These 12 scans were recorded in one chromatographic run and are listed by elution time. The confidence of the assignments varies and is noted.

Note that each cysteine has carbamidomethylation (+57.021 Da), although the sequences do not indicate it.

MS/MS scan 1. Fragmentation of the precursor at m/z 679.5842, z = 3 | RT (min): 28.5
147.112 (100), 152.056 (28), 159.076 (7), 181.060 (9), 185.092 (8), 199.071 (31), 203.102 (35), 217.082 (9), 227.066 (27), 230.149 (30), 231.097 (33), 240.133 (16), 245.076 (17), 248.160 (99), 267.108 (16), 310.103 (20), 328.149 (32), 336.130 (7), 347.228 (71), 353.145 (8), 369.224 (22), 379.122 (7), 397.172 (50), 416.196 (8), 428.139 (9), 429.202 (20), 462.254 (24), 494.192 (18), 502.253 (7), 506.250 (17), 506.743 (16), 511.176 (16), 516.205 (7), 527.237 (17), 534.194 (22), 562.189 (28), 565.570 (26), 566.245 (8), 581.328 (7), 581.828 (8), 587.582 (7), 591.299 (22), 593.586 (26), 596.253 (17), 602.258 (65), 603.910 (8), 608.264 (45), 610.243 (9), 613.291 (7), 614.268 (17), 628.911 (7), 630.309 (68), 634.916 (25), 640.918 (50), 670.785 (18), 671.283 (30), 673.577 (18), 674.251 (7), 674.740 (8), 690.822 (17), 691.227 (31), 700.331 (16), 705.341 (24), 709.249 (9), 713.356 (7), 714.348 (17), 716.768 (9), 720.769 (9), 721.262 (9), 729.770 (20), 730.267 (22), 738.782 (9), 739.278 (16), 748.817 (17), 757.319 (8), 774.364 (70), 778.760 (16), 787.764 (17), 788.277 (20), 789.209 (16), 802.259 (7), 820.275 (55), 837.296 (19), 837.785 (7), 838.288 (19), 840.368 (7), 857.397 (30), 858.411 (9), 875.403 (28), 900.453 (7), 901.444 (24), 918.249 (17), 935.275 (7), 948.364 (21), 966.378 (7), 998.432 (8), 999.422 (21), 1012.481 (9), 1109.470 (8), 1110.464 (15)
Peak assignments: 147.112 = y(1) +K; 248.160 = y(2) +T; 347.228 = y(3) +V; 462.254 = y(4) +D; 591.299 = y(5) +E; 705.341 = y(6) +N; 748.817 = y(12) 2+; 245.076 = b(2) +ED; 230.149 = y(2)-H2O; 774.364 = y(7)-H3PO4; 875.403 = y(8)-H3PO4; 502.253 = y(9)-H3PO4 2+; 671.283 = y(11)-H2O 2+; 227.066 = b(2)-H2O; 789.209 = b(6)-H2O; 838.288 = b(7)-H3PO4; 918.249 = b(7)-H2O; 966.378 = b(8)-H3PO4; 674.740 = b(11)-H3PO4 2+; 217.082 = a(2); 673.577 = precursor-H2O 3+; 511.176 = internal DHEE
Top candidate: EDT[+79.9663]DHEEKTS[+79.9663]NEDVTK
Est. probability: 0.95
Next best: EDT[+79.9663]DHEEKT[+79.9663]SNEDVTK [0.05]
Modifications: phosphorylation on T3 and phosphorylation on S10 | Elemental formula: C74H119N21O42P2 | Explained intensity: 32% | Backbone bonds with an ion: 8 of 15 | Protein match: PC4 and SFRS1-interacting protein (PSIP1, F6W6Z6) | Protein's organism: Macaca mulatta | Order taken from the database: E1-D2, T3-D4, H5-S10

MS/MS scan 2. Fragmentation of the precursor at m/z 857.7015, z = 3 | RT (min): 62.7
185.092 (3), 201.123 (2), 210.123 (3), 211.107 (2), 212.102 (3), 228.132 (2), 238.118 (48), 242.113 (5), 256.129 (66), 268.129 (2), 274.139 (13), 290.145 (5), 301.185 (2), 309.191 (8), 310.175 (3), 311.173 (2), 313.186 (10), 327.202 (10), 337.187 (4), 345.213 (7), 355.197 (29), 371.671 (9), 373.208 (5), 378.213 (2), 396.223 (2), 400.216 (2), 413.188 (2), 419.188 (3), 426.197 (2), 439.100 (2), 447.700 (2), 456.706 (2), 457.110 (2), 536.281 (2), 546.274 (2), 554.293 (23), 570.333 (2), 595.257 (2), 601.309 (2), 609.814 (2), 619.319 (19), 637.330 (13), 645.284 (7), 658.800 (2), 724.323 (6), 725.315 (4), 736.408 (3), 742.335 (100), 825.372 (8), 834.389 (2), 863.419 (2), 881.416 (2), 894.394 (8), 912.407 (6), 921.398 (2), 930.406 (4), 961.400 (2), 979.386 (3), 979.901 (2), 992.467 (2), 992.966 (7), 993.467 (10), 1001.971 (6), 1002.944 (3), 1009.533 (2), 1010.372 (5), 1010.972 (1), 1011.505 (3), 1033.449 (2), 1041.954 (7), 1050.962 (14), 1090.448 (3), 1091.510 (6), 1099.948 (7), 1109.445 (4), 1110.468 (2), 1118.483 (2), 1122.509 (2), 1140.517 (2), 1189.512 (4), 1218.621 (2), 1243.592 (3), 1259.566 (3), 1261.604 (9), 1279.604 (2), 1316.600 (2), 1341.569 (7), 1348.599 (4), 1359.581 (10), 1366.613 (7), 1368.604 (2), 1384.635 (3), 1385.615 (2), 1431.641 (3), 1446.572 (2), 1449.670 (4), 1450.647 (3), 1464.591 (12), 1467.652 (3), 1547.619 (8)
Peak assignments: 290.145 = y(2) +DR; 419.188 = y(3) +E; 645.284 = y(5) +PE; 742.335 = y(6) +P; 371.671 = y(6) 2+; 1010.372 = y(8) +ST[+79.9663]; 1109.445 = y(9) +V; 1464.591 = y(12) +PEE; 979.386 = y(16) 2+; 1099.948 = y(19) 2+ +PGS; 274.139 = b(3) +ATT; 373.208 = b(4) +V; 724.323 = y(6)-H2O; 725.315 = y(6)-NH3; 825.372 = y(7)-H3PO4; 413.188 = y(7)-H3PO4 2+; 912.407 = y(8)-H3PO4; 456.706 = y(8)-H3PO4 2+; 1140.517 = y(10)-H3PO4; 1366.613 = y(12)-H3PO4; 1446.572 = y(12)-H2O; 1467.652 = y(13)-H3PO4; 1547.619 = y(13)-H2O; 930.406 = y(16)-H3PO4 2+; 1050.962 = y(19)-H3PO4 2+; 256.129 = b(3)-H2O; 355.197 = b(4)-H2O; 1009.533 = b(11)-H3PO4; 345.213 = a(4); 185.092 = internal SP; 201.123 = internal TV; 242.113 = internal PGS; 309.191 = internal KTP-H2O; 327.202 = internal KTP
Top candidate: ATTVPGSPS[+79.9663]KTPEEVST[+79.9663]PPEEDR
Est. probability: 0.50
Next best: ATTVPGSPSKT[+79.9663]PEEVST[+79.9663]PPEEDR [0.40]; ATTVPGS[+79.9663]PSKTPEEVST[+79.9663]PPEEDR [0.05]

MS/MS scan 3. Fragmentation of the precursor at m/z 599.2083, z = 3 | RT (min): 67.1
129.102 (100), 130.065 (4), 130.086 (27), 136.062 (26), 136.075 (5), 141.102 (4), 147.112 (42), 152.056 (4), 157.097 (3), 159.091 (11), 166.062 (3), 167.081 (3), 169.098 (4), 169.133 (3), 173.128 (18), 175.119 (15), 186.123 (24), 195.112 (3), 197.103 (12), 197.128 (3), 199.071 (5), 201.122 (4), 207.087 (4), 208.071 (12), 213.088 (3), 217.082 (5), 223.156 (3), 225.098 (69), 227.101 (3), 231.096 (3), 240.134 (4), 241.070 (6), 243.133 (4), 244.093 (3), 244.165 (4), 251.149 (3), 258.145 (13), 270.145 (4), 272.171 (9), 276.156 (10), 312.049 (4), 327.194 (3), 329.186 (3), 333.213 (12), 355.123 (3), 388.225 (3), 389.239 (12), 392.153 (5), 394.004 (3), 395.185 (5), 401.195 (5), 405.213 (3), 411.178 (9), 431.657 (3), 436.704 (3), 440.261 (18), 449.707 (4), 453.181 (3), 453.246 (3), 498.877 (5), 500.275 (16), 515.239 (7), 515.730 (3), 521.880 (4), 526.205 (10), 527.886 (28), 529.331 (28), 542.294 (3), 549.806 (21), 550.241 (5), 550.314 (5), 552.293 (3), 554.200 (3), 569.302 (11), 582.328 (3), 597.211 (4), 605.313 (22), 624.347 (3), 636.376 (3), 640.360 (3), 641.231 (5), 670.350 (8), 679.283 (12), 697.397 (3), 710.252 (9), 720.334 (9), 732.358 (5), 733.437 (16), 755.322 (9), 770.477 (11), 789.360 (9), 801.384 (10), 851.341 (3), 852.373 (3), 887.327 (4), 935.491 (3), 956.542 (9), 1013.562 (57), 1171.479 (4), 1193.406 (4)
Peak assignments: 147.112 = y(1) +K; 276.156 = y(2) +E; 389.239 = y(3) +L; 605.313 = y(5) +SE; 720.334 = y(6) +D; 887.327 = y(7) +S[+79.9663]; 225.098 = b(2) +SH; 411.178 = b(3) +W; 526.205 = b(4) +D; 641.231 = b(5) +D; 129.102 = y(1)-H2O; 130.086 = y(1)-NH3; 258.145 = y(2)-H2O; 500.275 = y(4)-H2O; 789.360 = y(7)-H3PO4; 395.185 = y(7)-H3PO4 2+; 207.087 = b(2)-H2O; 710.252 = b(6)-H3PO4; 197.103 = a(2); 554.200 = internal HWDD; 159.091 = immonium W
Top candidate: SHWDDS[+79.9663]TS[+79.9663]DSELEK
Est. probability: 0.85
Next best: SHWDDST[+79.9663]S[+79.9663]DSELEK [0.10]
Modifications: phosphorylation on S6 and phosphorylation on S8 | Elemental formula: C67H100N18O36P2 | Explained intensity: 41% | Backbone bonds with an ion: 10 of 13 | Order taken from the database: S1-H2, S6-T7, S10-E11

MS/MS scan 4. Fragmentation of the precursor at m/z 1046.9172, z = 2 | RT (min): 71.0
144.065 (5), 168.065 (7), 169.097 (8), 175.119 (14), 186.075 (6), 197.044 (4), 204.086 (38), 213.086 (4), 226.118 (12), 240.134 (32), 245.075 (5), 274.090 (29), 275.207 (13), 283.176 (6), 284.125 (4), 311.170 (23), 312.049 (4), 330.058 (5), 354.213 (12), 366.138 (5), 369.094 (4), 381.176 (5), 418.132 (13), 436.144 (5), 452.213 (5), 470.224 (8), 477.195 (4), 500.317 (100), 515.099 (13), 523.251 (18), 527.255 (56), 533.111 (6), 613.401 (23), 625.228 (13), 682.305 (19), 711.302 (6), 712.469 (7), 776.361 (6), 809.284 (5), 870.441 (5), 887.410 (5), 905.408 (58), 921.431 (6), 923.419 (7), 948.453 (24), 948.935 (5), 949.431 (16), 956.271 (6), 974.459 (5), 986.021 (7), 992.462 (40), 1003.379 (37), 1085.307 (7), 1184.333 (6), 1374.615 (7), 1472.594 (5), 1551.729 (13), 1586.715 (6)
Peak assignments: 175.119 = y(1) +R; 625.228 = y(5); 169.097 = b(2) +AP; 240.134 = b(3) +A; 311.170 = b(4) +A; 523.251 = b(6) +PD; 992.462 = b(11); 527.255 = y(5)-H3PO4; 809.284 = y(7)-H3PO4; 1003.379 = y(9)-H3PO4; 1472.594 = y(14)-H3PO4; 974.459 = b(11)-H2O; 283.176 = a(4); 284.125 = internal APD; 381.176 = internal APDP; 452.213 = internal PAAPD; 470.224 = internal PASVD
Top candidate: APAAPDPASVDPPS[+79.9663]DPS[+79.9663]ADR
Est. probability: 0.85
Modifications: phosphorylation on S14 and phosphorylation on S17 | Elemental formula: C81H127N23O38P2 | Explained intensity: 35% | Backbone bonds with an ion: 7 of 19 | Protein match: APC membrane recruitment protein 2 (FAM123A, H9FFK7) | Protein's organism: Macaca mulatta | Order taken from the database: A1-P2, P5-D6, P7-D11, P12-D15, P16-D19

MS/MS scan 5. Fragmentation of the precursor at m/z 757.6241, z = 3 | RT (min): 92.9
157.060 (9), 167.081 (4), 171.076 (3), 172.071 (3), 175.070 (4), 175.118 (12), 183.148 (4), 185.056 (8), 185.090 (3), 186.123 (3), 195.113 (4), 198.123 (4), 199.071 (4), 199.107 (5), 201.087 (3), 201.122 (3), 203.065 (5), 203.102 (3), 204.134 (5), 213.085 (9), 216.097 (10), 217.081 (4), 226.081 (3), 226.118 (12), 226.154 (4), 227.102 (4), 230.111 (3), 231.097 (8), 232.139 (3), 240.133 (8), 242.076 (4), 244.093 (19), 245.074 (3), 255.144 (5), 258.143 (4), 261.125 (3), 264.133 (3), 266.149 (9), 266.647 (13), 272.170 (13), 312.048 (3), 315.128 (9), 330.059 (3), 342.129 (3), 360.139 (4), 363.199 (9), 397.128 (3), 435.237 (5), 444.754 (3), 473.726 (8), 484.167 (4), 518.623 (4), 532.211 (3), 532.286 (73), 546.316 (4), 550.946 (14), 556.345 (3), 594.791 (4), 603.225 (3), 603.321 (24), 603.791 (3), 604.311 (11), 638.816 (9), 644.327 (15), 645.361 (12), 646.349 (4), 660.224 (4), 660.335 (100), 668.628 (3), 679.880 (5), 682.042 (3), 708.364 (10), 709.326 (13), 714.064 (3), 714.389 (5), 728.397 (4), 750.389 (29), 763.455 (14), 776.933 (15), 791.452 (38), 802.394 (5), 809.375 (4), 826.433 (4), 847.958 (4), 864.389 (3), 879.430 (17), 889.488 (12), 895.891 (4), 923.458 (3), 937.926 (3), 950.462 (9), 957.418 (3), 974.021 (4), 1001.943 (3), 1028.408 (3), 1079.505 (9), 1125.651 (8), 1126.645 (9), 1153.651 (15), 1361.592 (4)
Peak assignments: 175.118 = y(1) +R; 272.170 = y(2) +P; 435.237 = y(3) +Y; 532.286 = y(4) +P; 266.647 = y(4) 2+; 603.321 = y(5) +A; 750.389 = y(6) +F; 879.430 = y(7) +E; 950.462 = y(8) +A; 1079.505 = y(9) +E; 604.311 = y(10) 2+ +K; 203.065 = b(2) +SD; 255.144 = y(2)-NH3; 809.375 = y(14)-H3PO4 2+; 185.056 = b(2)-H2O; 242.076 = b(3)-H2O; 175.070 = a(2)
Top candidate: SDGES[+79.9663]DS[+79.9663]PEKEAEFAPYPR
Est. probability: 0.70
Next best: S[+79.9663]DGESDS[+79.9663]PEKEAEFAPYPR [0.25]

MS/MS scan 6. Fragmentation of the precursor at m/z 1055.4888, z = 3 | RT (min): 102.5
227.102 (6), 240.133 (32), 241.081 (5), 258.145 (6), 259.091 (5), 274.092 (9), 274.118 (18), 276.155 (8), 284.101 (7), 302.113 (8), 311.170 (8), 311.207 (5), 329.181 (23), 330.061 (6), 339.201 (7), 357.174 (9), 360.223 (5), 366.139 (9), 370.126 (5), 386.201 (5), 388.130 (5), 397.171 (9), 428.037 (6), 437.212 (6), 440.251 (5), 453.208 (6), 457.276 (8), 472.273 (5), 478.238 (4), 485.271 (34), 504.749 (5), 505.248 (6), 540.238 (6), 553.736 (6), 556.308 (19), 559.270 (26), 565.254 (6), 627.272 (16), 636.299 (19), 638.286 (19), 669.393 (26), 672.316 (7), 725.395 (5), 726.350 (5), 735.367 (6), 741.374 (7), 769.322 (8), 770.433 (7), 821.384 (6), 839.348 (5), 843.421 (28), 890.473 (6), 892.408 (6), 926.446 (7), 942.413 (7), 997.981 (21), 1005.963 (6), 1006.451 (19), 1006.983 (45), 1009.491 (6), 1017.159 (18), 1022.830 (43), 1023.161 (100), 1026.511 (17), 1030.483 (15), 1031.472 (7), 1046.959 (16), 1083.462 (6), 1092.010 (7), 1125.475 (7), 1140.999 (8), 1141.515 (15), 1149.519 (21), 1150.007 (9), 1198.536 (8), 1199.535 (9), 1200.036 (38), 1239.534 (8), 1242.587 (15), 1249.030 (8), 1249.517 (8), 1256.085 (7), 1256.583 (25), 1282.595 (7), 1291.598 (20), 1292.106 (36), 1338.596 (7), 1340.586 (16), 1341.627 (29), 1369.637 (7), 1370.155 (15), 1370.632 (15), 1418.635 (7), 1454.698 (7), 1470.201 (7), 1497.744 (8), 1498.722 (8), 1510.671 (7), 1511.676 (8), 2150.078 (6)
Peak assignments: 453.208 = y(3) +YDR; 540.238 = y(4) +S; 627.272 = y(5) +S; 726.350 = y(6) +V; 553.736 = y(9) 2+ +RGS[+79.9663]; 1140.999 = y(22) 2+; 1340.586 = y(26) 2+; 1418.635 = y(28) 2+ +GV; 329.181 = b(3) +KAE; 386.201 = b(4) +G; 485.271 = b(5) +V; 556.308 = b(6) +A; 669.393 = b(7) +L; 770.433 = b(8) +T; 504.749 = y(9)-H3PO4 2+; 1005.963 = y(20)-H3PO4 2+; 1092.010 = y(22)-H3PO4 2+; 1199.535 = y(24)-H3PO4 2+; 1239.534 = y(24)-H2O 2+; 1256.085 = y(25)-H3PO4 2+; 1291.598 = y(26)-H3PO4 2+; 1369.637 = y(28)-H3PO4 2+; 311.170 = b(3)-H2O; 741.374 = b(16)-H2O 2+; 457.276 = a(5); 1022.830 = precursor-H3PO4 3+; 357.174 = internal AEGV; 505.248 = y(9)-H3PO4 2+ isotope; 1023.161 = precursor-H3PO4 3+ isotope; 1292.106 = y(26)-H3PO4 2+ isotope
Top candidate: KAEGVALTNATGAVESTSQAGDRGS[+79.9663]VSSYDR
Est. probability: 0.60
Next best: KAEGVALTNATGAVES[+79.9663]TSQAGDRGSVSSYDR [0.15]; KAEGVALTNATGAVESTS[+79.9663]QAGDRGSVSSYDR [0.10]; KAEGVALTNATGAVEST[+79.9663]SQAGDRGSVSSYDR [0.05]
Protein match: Protein kinase C and casein kinase substrate in neurons protein 1 (PACSIN1, G7MRS0) | Protein's organism: Macaca mulatta

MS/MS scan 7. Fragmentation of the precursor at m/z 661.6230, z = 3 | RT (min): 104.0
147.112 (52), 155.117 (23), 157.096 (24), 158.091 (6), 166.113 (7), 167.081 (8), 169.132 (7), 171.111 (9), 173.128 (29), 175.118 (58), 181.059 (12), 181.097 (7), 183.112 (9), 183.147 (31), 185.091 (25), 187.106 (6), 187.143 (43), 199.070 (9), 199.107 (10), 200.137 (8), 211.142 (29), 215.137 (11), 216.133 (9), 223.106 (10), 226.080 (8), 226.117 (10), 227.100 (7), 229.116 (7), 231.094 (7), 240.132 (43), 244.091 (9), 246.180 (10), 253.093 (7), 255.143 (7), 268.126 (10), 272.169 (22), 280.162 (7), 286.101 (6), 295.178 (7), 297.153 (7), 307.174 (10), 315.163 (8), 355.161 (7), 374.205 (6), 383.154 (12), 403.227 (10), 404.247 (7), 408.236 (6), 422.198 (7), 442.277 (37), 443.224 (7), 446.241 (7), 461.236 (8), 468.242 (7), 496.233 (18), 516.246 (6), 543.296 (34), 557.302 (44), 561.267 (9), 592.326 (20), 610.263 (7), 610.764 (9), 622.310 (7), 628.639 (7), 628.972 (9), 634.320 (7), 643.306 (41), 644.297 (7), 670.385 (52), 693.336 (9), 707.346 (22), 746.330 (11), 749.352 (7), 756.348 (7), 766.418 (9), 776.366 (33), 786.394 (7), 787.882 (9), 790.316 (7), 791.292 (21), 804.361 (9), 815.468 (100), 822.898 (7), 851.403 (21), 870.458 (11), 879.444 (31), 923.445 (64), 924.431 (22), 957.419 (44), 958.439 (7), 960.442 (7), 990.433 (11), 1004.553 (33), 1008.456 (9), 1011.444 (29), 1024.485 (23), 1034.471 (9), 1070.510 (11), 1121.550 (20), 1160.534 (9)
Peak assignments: 147.112 = y(1) +K; 246.180 = y(2) +V; 404.247 = y(4) +SA; 592.326 = y(6) +ST; 707.346 = y(7) +D; 610.263 = y(11) 2+; 776.366 = y(8)-H3PO4; 923.445 = y(9)-H3PO4; 1024.485 = y(10)-H3PO4; 1121.550 = y(11)-H3PO4; 199.070 = b(2)-H2O; 286.101 = b(3)-H2O; 383.154 = b(4)-H2O; 496.233 = b(5)-H2O; 746.330 = b(7)-H2O; 374.205 = internal PLY; 461.236 = internal SPLY; 610.764 = y(11) 2+ isotope
Top candidate: ESSPLYSPTFS[+79.9663]DSTSAVK
Est. probability: 0.95
Modifications: phosphorylation on S11 | Elemental formula: C83H128N19O35P | Explained intensity: 21% | Backbone bonds with an ion: 6 of 17 | Order taken from the database: E1-S7, P8-S11, S13-T14, S15-A16

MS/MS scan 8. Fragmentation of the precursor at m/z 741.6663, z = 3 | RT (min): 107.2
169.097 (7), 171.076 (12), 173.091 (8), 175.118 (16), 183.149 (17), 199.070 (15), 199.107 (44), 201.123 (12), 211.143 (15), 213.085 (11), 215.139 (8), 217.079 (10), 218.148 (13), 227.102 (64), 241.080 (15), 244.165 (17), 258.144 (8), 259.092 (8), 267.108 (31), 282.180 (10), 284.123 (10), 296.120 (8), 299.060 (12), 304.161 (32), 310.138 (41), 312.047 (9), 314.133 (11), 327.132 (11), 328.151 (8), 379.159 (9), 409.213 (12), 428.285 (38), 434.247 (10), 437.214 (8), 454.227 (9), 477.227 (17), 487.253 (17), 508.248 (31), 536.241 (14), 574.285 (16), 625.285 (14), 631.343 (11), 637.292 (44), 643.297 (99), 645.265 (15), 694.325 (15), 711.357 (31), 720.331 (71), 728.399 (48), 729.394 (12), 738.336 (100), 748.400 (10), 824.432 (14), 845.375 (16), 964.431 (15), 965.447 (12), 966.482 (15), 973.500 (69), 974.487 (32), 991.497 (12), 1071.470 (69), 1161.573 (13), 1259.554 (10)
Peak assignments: 244.165 = y(2) +PK; 645.265 = y(5) +SFS[+79.9663]; 845.375 = y(7) +SL; 1071.470 = y(9) +PE; 536.241 = y(9) 2+; 1259.554 = y(11) +TS; 267.108 = b(2) +HE; 437.214 = b(4) +GL; 508.248 = b(5) +A; 637.292 = b(6) +E; 738.336 = b(7) +T; 964.431 = b(9) +PE; 625.285 = b(12) 2+ +TSP; 314.133 = y(5)-H2O 2+; 973.500 = y(9)-H3PO4; 487.253 = y(9)-H3PO4 2+; 1161.573 = y(11)-H3PO4; 720.331 = b(7)-H2O; 310.138 = internal ETP-H2O; 328.151 = internal ETP
Top candidate: HEGLAETPETSPESLSFS[+79.9663]PK
Est. probability: 0.75
Next best: HEGLAETPETSPESLS[+79.9663]FSPK [0.25]

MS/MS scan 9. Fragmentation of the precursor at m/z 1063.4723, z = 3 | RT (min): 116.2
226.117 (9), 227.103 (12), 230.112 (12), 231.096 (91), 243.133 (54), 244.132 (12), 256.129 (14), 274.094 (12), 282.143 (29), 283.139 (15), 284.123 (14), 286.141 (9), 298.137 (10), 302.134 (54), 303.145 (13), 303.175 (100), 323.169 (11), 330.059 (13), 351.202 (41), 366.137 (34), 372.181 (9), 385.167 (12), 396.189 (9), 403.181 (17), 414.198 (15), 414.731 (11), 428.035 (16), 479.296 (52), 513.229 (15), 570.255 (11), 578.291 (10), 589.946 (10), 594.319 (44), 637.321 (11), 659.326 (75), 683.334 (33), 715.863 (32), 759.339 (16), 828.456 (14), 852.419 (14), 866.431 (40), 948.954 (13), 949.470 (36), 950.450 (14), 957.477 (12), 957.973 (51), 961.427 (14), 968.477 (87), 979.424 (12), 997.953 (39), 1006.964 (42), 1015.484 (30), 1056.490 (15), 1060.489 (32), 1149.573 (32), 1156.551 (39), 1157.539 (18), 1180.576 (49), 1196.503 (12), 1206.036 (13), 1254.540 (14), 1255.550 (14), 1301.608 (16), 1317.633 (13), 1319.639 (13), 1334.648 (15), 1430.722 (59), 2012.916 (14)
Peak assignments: 351.202 = y(3) +GFK; 479.296 = y(4) +K; 594.319 = y(5) +D; 231.096 = b(2) +TE; 302.134 = b(3) +A; 403.181 = b(4) +T; 979.424 = b(9); 1319.639 = y(12)-H3PO4; 2012.916 = y(19)-H3PO4; 1006.964 = y(19)-H3PO4 2+; 1056.490 = y(20)-H3PO4 2+; 284.123 = b(3)-H2O; 385.167 = b(4)-H2O; 513.229 = b(5)-H2O; 570.255 = b(6)-H2O; 683.334 = b(7)-H2O; 961.427 = b(9)-H2O; 1060.489 = b(10)-H2O; 1157.539 = b(11)-H2O; 230.112 = internal AGT; 256.129 = internal PSA; 286.141 = internal GLD; 414.198 = internal QGLD
Top candidate: TEATQGLDYVPSAGTIS[+79.9663]PTSS[+79.9663]LEEDKGFK
Est. probability: 0.30
Next best: TEATQGLDYVPSAGTIS[+79.9663]PTS[+79.9663]SLEEDKGFK [0.25]; TEATQGLDYVPSAGTIS[+79.9663]PT[+79.9663]SSLEEDKGFK [0.15]

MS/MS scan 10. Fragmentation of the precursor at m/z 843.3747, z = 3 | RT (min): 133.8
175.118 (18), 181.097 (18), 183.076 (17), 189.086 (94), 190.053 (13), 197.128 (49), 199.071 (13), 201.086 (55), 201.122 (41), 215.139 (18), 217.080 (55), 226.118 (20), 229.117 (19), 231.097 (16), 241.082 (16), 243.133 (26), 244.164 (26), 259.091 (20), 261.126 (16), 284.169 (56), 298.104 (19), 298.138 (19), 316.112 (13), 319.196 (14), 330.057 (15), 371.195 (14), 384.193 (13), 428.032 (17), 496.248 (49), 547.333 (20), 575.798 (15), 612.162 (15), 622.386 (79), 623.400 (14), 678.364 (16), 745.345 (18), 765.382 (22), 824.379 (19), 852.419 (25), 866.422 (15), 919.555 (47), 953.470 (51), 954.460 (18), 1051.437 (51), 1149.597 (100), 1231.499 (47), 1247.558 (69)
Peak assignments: 284.169 = y(2) +HK; 496.248 = y(4) +PD; 1051.437 = y(9); 1247.558 = y(11) +PV; 745.345 = y(13) 2+ +LE; 217.080 = b(2) +SE; 765.382 = y(7)-H3PO4; 953.470 = y(9)-H3PO4; 199.071 = b(2)-H2O; 189.086 = a(2); 197.128 = internal PV; 201.122 = internal VT; 215.139 = internal TL; 243.133 = internal LE
Top candidate: SEGDDYSATLLEPVTSSLS[+79.9663]PDHK
Est. probability: 0.85
Next best: SEGDDYSATLLEPVTSS[+79.9663]LSPDHK [0.05]
Modifications: phosphorylation on S19 | Elemental formula: C104H163N26O45P | Explained intensity: 43% | Backbone bonds with an ion: 6 of 22 | Order taken from the database: S1-E2, G3-L10, L11-E12, P13-V14, T15-S19, P20-D21, H22-K23

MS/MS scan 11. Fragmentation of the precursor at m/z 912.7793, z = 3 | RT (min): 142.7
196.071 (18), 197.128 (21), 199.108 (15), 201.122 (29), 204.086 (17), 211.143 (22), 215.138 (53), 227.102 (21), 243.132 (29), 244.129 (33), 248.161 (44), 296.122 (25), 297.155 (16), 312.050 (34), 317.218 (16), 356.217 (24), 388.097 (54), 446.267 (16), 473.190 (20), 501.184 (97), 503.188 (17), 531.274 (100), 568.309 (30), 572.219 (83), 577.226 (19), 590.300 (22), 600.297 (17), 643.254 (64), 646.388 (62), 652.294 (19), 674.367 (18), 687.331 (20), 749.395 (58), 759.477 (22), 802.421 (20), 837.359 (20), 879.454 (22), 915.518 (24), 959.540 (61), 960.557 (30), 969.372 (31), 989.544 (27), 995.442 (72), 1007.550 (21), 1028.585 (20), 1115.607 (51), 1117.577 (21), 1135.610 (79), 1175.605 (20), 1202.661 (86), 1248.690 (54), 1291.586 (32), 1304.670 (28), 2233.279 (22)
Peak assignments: 248.161 = y(2) +TK; 531.274 = y(5) +PAD; 995.442 = y(9); 243.132 = b(2) +EL; 356.217 = b(3) +L; 1007.550 = b(9); 1135.610 = b(10) +Q; 568.309 = b(10) 2+; 1248.690 = b(11) +L; 600.297 = y(6)-H3PO4; 687.331 = y(7)-H3PO4; 1291.586 = y(13)-H3PO4; 989.544 = b(9)-H2O; 215.138 = a(2)
Top candidate: ELLVSQHTVQLVGGLS[+79.9663]PLSS[+79.9663]PADTK
Est. probability: 0.85
Modifications: phosphorylation on S16 and phosphorylation on S20 | Elemental formula: C113H192N30O44P2 | Explained intensity: 32% | Backbone bonds with an ion: 8 of 24 | Protein match: Apoptotic chromatin condensation inducer in the nucleus (ACIN1, A0A1D5QZ94) | Protein's organism: Macaca mulatta | Order taken from the database: E1-L2, V4-V9, V12-S16, P17-S20, P21-D23, T24-K25

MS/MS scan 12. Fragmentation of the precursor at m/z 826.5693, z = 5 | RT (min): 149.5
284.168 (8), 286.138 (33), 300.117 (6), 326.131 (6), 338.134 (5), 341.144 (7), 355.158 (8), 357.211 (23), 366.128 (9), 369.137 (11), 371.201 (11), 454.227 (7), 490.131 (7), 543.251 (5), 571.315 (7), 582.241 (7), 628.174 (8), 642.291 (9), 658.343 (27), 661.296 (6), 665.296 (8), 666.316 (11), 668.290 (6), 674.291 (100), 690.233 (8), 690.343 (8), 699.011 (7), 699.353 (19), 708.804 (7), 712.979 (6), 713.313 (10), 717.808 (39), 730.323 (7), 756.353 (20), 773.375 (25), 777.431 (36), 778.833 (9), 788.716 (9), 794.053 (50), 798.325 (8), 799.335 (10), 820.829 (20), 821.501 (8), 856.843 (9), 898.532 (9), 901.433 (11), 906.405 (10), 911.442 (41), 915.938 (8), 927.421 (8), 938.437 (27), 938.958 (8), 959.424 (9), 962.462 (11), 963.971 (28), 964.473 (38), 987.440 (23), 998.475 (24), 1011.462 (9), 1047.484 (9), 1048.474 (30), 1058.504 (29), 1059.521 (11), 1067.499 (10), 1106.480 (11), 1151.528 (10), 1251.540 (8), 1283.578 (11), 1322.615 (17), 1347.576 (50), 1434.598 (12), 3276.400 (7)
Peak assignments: 284.168 = y(2) +HK; 371.201 = y(3) +S; 571.315 = y(5) +SL; 658.343 = y(6) +S; 773.375 = y(7) +D; 901.433 = y(8) +Q; 1048.474 = y(9) +M[+15.9949]; 582.241 = y(10) 2+ +D; 1347.576 = y(12) +PS; 674.291 = y(12) 2+; 1434.598 = y(13) +S; 717.808 = y(13) 2+; 799.335 = y(14) 2+ +Y; 856.843 = y(15) 2+ +D; 756.353 = y(7)-NH3; 1283.578 = y(12)-CH4SO; 642.291 = y(12)-CH4SO 2+; 665.296 = y(12)-H2O 2+; 708.804 = y(13)-H2O 2+; 490.131 = b(4)-H2O; 628.174 = b(5)-NH3; 661.296 = b(13)-H2O 2+; 730.323 = b(14)-NH3 2+; 987.440 = b(19)-NH3 2+; 300.117 = internal PSD; 366.128 = internal DYS; 690.233 = internal PSDM[+15.9949]QD
Top candidate: QS[+79.9663]PDHPTVGAGVLHITENGPTEVDYSPSDM[+15.9949]QDSSLSHK
Est. probability: 0.85
Modifications: phosphorylation on S2 and oxidation on M30 | Elemental formula: C170H263N48O68PS | Explained intensity: 42% | Backbone bonds with an ion: 12 of 37 | Order taken from the database: Q1-V23, P27-S28, S34-L35, H37-K38

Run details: The study covers Macaca mulatta and Rattus norvegicus. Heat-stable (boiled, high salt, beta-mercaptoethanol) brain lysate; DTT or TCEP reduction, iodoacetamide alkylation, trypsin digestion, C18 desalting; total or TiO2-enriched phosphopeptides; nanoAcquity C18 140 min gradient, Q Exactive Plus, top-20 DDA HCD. Sample conditions: material: dorsolateral prefrontal cortex; time: 15.5 years of age; age group: young; extract: heat-stable fraction, TiO2 phosphopeptide enrichment. Digestion: trypsin.